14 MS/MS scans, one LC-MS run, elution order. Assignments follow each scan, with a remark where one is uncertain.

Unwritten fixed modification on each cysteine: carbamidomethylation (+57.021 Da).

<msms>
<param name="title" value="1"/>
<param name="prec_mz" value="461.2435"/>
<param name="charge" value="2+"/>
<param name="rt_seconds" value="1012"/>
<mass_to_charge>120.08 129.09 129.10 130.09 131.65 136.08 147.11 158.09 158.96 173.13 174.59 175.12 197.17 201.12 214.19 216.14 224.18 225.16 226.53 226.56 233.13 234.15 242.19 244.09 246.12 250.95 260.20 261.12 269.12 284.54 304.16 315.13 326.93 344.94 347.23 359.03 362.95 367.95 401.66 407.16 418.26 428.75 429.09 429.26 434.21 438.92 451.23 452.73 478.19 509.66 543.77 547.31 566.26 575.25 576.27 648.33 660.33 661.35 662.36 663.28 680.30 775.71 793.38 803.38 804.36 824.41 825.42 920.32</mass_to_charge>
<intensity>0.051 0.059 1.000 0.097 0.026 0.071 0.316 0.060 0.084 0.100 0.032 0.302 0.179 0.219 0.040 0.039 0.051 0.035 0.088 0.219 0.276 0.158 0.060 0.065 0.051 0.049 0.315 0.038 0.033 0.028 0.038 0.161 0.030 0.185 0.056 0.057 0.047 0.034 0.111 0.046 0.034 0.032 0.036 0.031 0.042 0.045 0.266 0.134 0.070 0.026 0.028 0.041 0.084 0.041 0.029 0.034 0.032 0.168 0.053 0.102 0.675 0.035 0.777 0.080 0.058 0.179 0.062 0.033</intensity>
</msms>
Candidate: KLNDFER, probability 99%
Ions assigned:
y1 175.12
y2 304.16
y3 451.23
y4 566.26
y5 680.30
y6 793.38
b2 242.19
y1-NH3 158.09
y5-NH3 663.28
b2-H2O 224.18
b2-NH3 225.16
a2 214.19
p-NH3^2+ 452.73
imm. F 120.08

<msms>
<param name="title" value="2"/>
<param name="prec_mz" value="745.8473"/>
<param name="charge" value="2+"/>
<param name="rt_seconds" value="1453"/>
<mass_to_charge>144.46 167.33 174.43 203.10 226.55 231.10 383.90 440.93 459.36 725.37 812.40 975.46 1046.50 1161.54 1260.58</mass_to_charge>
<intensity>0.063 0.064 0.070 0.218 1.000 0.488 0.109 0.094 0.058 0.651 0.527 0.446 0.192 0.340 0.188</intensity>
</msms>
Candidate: TEVDAYSPGQGNPR, probability 90%
Ions assigned:
y7 725.37
y8 812.40
y9 975.46
y10 1046.50
y11 1161.54
y12 1260.58
b2 231.10
a2 203.10

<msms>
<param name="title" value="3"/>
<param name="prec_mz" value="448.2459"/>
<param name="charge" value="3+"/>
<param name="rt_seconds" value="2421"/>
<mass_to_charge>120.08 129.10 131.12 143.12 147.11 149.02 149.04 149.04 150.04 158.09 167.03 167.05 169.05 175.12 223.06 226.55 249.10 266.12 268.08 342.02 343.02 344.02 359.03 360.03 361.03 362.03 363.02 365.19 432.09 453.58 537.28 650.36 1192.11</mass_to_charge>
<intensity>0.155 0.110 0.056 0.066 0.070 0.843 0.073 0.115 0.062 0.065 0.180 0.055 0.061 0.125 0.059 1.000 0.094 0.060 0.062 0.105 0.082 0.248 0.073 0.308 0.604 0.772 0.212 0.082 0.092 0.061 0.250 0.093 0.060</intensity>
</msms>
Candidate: QHVLSQLSQFR, probability 90%
Ions assigned:
y1 175.12
y4 537.28
y5 650.36
b2 266.12
b3 365.19
y1-NH3 158.09
b2-NH3 249.10
imm. F 120.08

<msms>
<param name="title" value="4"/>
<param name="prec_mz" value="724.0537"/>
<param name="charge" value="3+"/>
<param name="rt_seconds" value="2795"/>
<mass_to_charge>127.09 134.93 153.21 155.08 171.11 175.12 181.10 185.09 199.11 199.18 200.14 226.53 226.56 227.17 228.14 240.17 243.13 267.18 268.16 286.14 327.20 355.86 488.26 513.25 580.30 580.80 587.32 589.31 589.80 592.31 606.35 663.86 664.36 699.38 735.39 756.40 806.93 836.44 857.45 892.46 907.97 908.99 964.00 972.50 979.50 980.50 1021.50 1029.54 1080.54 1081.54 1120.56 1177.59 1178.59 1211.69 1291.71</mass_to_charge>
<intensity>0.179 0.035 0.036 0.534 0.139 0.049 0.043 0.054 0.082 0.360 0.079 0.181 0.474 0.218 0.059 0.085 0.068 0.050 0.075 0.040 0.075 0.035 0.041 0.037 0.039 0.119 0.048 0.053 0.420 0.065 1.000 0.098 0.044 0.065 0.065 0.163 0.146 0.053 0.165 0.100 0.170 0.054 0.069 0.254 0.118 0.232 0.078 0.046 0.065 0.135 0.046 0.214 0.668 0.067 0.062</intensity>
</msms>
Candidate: ILETTTNADPSTLAISNRPR, probability 90%
Ions assigned:
y1 175.12
y11 1211.69
y11^2+ 606.35
y12^2+ 663.86
y13^2+ 699.38
y14^2+ 756.40
y15^2+ 806.93
y16^2+ 857.45
y17^2+ 907.97
y18^2+ 972.50
b2 227.17
y18-NH3^2+ 964.00
a2 199.18
int(PST) 286.14
Probably co-isolated: GPIPTSGTFVNQAR [z=2] - b2 155.08, b3 268.16, y4 488.26, y8 892.46, y9 979.50

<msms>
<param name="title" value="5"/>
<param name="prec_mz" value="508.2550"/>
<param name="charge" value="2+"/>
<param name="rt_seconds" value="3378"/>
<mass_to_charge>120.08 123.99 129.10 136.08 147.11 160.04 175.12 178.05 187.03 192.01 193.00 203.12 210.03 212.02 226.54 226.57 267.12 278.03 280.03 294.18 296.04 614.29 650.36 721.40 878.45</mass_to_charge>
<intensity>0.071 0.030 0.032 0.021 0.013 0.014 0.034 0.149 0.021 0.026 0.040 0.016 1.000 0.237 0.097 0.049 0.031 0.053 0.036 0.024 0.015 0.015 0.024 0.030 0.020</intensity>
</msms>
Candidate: M[+15.9949]FATNLFR, probability 90%
Ions assigned:
y1 175.12
y5 650.36
y6 721.40
a2 267.12
imm. F 120.08

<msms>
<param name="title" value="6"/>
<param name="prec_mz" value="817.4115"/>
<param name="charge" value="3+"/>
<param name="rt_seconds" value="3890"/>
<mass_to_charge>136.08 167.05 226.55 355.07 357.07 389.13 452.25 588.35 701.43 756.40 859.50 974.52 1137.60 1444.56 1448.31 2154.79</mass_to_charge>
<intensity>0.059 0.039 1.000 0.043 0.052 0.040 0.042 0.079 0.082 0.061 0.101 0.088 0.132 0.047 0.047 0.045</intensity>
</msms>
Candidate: SPATISQAQETAQYDGTLGTLAAR, probability 60%
Ions assigned:
y6 588.35
y7 701.43
y9 859.50
y10 974.52
y11 1137.60
b5-H2O 452.25
imm. Y 136.08

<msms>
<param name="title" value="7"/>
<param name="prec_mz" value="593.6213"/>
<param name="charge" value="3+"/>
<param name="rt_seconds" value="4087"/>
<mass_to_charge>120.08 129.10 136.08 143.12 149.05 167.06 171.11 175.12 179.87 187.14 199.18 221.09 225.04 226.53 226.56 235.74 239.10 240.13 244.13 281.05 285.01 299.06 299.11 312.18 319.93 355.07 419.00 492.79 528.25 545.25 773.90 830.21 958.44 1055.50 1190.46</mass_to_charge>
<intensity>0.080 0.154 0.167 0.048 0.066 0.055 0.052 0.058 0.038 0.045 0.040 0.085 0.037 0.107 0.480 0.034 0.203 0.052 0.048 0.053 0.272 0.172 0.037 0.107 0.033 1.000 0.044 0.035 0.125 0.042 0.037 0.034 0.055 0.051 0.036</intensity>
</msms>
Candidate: SGVAVYFPPEFGTDHR, probability 90%
Ions assigned:
y1 175.12
y2 312.18
y4 528.25
y8 958.44
y9 1055.50
b3 244.13
imm. F 120.08
imm. Y 136.08

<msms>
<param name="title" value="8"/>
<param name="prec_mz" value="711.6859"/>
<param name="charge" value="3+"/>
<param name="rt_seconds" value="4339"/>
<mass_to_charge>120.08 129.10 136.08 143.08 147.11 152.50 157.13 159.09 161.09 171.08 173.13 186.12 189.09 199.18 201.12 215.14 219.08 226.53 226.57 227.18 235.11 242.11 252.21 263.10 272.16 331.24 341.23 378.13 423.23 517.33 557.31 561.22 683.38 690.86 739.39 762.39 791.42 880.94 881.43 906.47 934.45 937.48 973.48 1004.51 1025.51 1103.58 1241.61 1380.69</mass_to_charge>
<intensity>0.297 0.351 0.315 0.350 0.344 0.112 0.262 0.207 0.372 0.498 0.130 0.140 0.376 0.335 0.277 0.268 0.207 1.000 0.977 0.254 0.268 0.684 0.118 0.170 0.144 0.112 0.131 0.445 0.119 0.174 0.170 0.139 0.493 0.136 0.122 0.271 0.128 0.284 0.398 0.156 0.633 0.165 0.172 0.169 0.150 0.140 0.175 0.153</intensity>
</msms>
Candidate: STAISMYFEVDKEDVSAIK, probability 90%
Ions assigned:
y1 147.11
y3 331.24
y5 517.33
y10 1103.58
y15^2+ 880.94
y16^2+ 937.48
b2 189.09
y1-H2O 129.10
y4-NH3^2+ 201.12
b2-H2O 171.08
b3-H2O 242.11
a2 161.09
int(AIS) 272.16
imm. F 120.08
imm. Y 136.08

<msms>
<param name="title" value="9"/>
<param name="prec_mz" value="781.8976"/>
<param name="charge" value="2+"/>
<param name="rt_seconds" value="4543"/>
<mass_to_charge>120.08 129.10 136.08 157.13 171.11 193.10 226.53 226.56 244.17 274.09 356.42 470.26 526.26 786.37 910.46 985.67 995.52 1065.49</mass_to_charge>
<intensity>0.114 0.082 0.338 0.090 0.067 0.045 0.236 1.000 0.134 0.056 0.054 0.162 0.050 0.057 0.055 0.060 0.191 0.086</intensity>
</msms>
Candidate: LAYGYPLWEPEPK, probability 90%
Ions assigned:
y2 244.17
y4 470.26
y8 995.52
y1-H2O 129.10
a2 157.13
int(PLWE) 526.26
imm. Y 136.08

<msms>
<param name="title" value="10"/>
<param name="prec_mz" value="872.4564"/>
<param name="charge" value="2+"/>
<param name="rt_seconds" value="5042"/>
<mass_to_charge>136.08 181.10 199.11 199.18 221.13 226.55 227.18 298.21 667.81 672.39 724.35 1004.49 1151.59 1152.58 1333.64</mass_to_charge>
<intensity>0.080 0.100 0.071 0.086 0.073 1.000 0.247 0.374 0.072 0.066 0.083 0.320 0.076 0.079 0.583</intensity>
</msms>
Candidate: ILALPTMPNGVEFEGR, probability 90%
Ions assigned:
y9 1004.49
y12 1333.64
b2 227.18
b3 298.21
a2 199.18
int(PT-H2O) 181.10
int(PT) 199.11

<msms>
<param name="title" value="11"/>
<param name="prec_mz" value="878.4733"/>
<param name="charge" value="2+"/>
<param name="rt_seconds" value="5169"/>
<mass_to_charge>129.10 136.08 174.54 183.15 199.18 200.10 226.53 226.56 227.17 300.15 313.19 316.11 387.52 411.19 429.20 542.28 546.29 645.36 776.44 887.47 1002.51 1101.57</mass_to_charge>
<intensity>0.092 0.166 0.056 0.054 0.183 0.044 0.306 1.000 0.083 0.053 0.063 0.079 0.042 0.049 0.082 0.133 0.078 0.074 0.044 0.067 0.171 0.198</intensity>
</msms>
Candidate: LIEDAIVDLEVGEAAAK, probability 90%
Ions assigned:
y6 546.29
y9 887.47
y10 1002.51
y11 1101.57
b2 227.17
b5 542.28
y1-H2O 129.10
a2 199.18
int(DAI) 300.15
int(EDA) 316.11
int(IEDA) 429.20

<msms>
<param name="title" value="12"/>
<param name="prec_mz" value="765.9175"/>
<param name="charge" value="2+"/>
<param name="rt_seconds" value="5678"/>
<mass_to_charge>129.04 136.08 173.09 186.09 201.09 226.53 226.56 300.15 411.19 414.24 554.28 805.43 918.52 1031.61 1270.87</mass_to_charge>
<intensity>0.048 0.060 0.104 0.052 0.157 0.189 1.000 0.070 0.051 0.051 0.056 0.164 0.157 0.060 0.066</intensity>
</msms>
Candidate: AELDALLSIEELSK, probability 90%
Ions assigned:
y7 805.43
y8 918.52
y9 1031.61
b2 201.09
b4-H2O 411.19
a2 173.09
int(LDA) 300.15

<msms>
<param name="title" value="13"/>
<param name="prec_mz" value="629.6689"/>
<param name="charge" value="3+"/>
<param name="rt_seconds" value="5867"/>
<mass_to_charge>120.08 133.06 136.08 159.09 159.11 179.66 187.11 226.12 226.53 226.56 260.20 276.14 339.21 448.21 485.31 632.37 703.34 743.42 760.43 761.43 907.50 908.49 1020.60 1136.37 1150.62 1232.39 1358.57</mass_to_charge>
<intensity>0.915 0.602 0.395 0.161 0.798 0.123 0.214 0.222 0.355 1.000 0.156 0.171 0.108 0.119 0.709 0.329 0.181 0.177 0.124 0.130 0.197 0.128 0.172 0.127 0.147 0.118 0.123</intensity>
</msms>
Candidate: SVYSSTLEIFQFPQIK, probability 90%
Ions assigned:
y2 260.20
y4 485.31
y5 632.37
y6 760.43
y7 907.50
b2 187.11
a2 159.11
int(PQ) 226.12
imm. F 120.08
imm. Y 136.08

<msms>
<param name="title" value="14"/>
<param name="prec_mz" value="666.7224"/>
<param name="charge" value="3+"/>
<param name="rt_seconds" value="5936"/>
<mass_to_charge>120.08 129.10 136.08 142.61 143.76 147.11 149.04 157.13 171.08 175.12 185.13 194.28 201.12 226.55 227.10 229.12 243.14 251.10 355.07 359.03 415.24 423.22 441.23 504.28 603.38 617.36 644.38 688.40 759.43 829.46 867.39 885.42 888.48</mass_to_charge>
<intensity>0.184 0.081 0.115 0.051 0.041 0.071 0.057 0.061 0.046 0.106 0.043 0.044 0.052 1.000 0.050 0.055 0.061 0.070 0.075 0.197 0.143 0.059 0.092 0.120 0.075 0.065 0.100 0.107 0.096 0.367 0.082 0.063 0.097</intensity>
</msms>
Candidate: IAIAQFLVEALPELTIEK, probability 90%
Ions assigned:
y1 147.11
y5 603.38
y7 829.46
y7^2+ 415.24
b2 185.13
b6 644.38
y1-H2O 129.10
a2 157.13
int(PELT) 441.23
imm. F 120.08

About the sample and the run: The sample originates from Fomitopsis pinicola. The proteins were cleaved with trypsin. The measurements were made on Orbitrap Exploris 480.